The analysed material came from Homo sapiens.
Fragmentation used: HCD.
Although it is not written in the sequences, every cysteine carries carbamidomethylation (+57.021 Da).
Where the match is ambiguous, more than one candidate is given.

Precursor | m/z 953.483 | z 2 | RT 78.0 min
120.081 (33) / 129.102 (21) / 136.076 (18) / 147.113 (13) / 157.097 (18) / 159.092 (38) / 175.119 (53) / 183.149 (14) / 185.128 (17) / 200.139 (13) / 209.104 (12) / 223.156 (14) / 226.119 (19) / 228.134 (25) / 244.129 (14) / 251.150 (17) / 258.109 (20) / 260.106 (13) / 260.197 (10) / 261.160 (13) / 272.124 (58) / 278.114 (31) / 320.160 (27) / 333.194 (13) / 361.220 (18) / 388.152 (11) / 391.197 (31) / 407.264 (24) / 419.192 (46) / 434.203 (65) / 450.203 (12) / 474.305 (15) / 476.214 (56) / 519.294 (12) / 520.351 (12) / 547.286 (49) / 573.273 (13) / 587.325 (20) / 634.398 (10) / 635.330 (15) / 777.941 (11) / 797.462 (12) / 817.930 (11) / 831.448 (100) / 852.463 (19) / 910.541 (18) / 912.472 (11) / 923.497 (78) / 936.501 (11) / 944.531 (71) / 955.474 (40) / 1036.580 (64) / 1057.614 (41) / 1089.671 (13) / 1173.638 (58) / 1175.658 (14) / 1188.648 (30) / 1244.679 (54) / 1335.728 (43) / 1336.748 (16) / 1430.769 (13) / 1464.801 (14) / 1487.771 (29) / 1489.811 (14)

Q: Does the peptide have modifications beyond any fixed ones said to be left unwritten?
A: The answer is yes: carbamylation on the N-terminus.

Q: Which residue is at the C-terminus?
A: Arginine, symbol R.

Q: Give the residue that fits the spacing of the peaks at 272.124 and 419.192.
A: The residue mass of phenylalanine (F) is 147.068, which matches the gap of 147.068.

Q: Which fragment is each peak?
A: 175.12 [y1 +R], 361.22 [y3 +SV], 474.31 [y4 +I], 852.46 [y7 +NTY], 923.50 [y8 +A], 1036.58 [y9 +L], 1173.64 [y10 +H], 587.33 [y10++], 1244.68 [y11 +A], 1430.77 [y12 +W], 1487.77 [y13 +G], 817.93 [y14++ +F], 272.12 [b2 +(+43.01)-DL], 419.19 [b3 +F], 476.21 [b4 +G], 244.13 [a2], 391.20 [a3], 185.13 [int. LA], 209.10 [int. AH], 223.16 [int. HL-CO], 251.15 [int. HL], 261.16 [int. LF], 120.08 [imm(F)], 136.08 [imm(Y)], 159.09 [imm(W)]

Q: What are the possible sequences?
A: (+43.01)-DLFGWAHLANTYISVR
Posterior probability: 99%